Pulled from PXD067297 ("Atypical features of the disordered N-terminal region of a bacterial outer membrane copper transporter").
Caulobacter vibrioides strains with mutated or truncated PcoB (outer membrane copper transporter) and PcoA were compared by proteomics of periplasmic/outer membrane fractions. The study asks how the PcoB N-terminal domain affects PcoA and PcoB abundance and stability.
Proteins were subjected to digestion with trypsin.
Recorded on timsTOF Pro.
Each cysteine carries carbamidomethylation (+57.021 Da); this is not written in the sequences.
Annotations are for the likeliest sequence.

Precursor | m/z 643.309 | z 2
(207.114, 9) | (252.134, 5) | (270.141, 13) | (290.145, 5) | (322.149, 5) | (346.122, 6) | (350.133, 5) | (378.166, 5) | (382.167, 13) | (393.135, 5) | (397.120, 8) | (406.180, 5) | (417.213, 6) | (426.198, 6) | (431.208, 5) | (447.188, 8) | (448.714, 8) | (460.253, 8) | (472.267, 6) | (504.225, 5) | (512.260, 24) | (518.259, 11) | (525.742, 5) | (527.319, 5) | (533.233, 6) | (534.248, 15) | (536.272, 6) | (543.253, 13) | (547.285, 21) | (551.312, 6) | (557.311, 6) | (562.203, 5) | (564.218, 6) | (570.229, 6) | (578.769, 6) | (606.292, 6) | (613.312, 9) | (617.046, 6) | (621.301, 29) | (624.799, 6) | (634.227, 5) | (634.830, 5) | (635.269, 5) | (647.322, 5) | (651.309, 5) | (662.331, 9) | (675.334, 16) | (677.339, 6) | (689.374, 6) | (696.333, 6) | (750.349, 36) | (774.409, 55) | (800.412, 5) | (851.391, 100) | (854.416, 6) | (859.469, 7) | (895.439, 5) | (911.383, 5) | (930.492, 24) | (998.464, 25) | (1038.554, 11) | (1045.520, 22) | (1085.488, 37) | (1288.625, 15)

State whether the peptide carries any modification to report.
Nope.

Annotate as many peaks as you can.
621.301 is y(5) | 750.349 is y(6) +E | 851.391 is y(7) +T | 426.198 is y(7)²⁺ | 998.464 is y(8) +F | 1085.488 is y(9) +S | 543.253 is y(9)²⁺ | 536.272 is b(5) | 911.383 is b(8) +EDM | 534.248 is y(9)-H2O²⁺ | 270.141 is b(3)-H2O | 417.213 is b(4)-H2O | 518.259 is b(5)-H2O | 346.122 is TED internal | 378.166 is FTE internal

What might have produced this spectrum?
- LSSFTEDMISR, 0.99

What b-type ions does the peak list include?
b5 and b8.

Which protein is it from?
GntR-family transcriptional regulator (CCNA_00454, A0A0H3C5X5), residues 116 to 126.

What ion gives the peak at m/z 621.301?
m/z 621.301 is labelled y(5), which refers to the last 5 residues (DMISR), charge 1+.

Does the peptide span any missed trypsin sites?
It has none.